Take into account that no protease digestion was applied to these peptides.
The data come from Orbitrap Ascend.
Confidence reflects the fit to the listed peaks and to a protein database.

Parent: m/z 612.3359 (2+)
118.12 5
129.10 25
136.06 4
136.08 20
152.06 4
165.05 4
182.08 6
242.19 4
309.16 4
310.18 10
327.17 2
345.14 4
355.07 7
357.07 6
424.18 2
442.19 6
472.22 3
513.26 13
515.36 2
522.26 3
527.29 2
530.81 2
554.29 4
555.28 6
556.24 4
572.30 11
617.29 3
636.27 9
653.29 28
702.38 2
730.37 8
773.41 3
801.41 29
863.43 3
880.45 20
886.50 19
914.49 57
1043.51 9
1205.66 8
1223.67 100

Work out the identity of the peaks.
y1 +Y 182.08; y2 +K 310.18; b5 617.29; b6 +L 730.37; b7 +A 801.41; b8 +L 914.49; a6 702.38; a7 773.41; a8 886.50; p 1223.67; imm Y 136.08

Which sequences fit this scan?
RTETELALKY 99%
Likely interfering peptide: KSDLQPPNYY [z=2] - y2 345.14; y4 556.24; b5 572.30; y5 653.29; b8 880.45; b9 1043.51